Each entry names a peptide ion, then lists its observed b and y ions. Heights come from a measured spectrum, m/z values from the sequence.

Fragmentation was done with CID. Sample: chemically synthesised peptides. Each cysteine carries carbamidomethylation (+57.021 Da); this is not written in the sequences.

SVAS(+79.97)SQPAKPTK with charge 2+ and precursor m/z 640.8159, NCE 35
(187.11 : 9) <b2> / (248.16 : 6) <y2> / (258.14 : 12) <b3> / (345.21 : 100) <y3> / (385.23 : 8) <y7++> / (425.14 : 2) <b4> / (428.75 : 2) <y8++> / (468.71 : 6) <b9++> /
(473.31 : 15) <y4> / (512.18 : 5) <b5> / (517.24 : 2) <b10++> / (544.35 : 8) <y5> / (547.77 : 53) <y10++> / (567.76 : 4) <b11++> / (597.30 : 6) <y11++> / (769.46 : 15) <y7> /
(808.32 : 2) <b8> / (856.49 : 5) <y8> / (936.42 : 48) <b9> / (1023.49 : 10) <y9> / (1094.52 : 10) <y10> / (1134.52 : 2) <b11>

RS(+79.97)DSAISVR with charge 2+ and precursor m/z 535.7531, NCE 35
(175.12 : 17) <y1> / (274.19 : 5) <y2> / (316.69 : 4) <y6++> / (324.11 : 15) <b2> / (361.22 : 25) <y3> / (399.16 : 2) <b7++> / (439.13 : 20) <b3> / (448.70 : 4) <b8++> /
(457.70 : 8) <y8++> / (474.30 : 15) <y4> / (526.17 : 100) <b4> / (545.34 : 8) <y5> / (597.20 : 2) <b5> / (632.37 : 58) <y6> / (710.29 : 18) <b6> / (747.40 : 18) <y7> /
(797.32 : 2) <b7> / (896.39 : 10) <b8> / (914.40 : 5) <y8>

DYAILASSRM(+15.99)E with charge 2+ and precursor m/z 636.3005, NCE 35
(279.10 : 15) <b2> / (295.10 : 27) <y2> / (348.65 : 4) <y6++> / (350.13 : 50) <b3> / (405.19 : 1) <y7++> / (451.20 : 27) <y3> / (461.74 : 5) <y8++> / (463.22 : 49) <b4> /
(489.26 : 10) <b9++> / (497.26 : 6) <y9++> / (538.23 : 41) <y4> / (562.77 : 28) <b10++> / (576.30 : 49) <b5> / (578.79 : 2) <y10++> / (625.26 : 48) <y5> / (647.34 : 34) <b6> /
(696.30 : 100) <y6> / (734.37 : 28) <b7> / (809.38 : 98) <y7> / (821.40 : 10) <b8> / (922.47 : 17) <y8> / (977.51 : 67) <b9> / (993.50 : 9) <y9> / (1124.54 : 9) <b10>

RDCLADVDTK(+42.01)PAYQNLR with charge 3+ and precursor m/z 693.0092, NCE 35
(288.20 : 1) <y2> / (402.25 : 3) <y3> / (415.69 : 1) <b7++> / (431.23 : 47) <y7++> / (516.29 : 9) <y8++> / (523.73 : 4) <b9++> / (530.30 : 7) <y4> / (545.25 : 2) <b4> /
(566.81 : 6) <y9++> / (608.78 : 56) <b10++> / (616.29 : 3) <b5> / (624.32 : 2) <y10++> / (657.31 : 3) <b11++> / (673.86 : 3) <y11++> / (731.31 : 4) <b6> / (764.40 : 4) <y6> /
(774.36 : 8) <b13++> / (830.38 : 5) <b7> / (838.39 : 4) <b14++> / (861.46 : 100) <y7> / (895.41 : 3) <b15++> / (945.41 : 6) <b8> / (951.95 : 7) <b16++> / (1031.56 : 3) <y8> /
(1046.46 : 6) <b9> / (1216.56 : 18) <b10>

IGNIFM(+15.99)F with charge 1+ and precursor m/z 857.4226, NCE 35
(285.16 : 16) <b3> / (313.12 : 10) <y2> / (398.24 : 13) <b4> / (460.19 : 77) <y3> / (545.31 : 49) <b5> / (573.27 : 12) <y4> / (687.32 : 13) <y5> / (692.34 : 100) <b6> /
(744.34 : 10) <y6>

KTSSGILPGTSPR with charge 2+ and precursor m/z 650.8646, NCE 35
(230.15 : 4) <b2> / (272.17 : 2) <y2> / (317.18 : 2) <b3> / (359.20 : 3) <y3> / (404.21 : 1) <b4> / (460.25 : 1) <y4> / (461.24 : 2) <b5> / (492.78 : 1) <y10++> /
(517.27 : 4) <y5> / (536.29 : 2) <y11++> / (574.32 : 18) <b6> / (586.82 : 4) <y12++> / (614.33 : 100) <y6> / (687.40 : 36) <b7> / (727.41 : 45) <y7> / (784.46 : 1) <b8> /
(840.49 : 11) <y8> / (841.48 : 4) <b9> / (897.52 : 17) <y9> / (942.53 : 3) <b10> / (984.55 : 12) <y10> / (1029.56 : 3) <b11> / (1071.58 : 47) <y11> / (1172.63 : 30) <y12>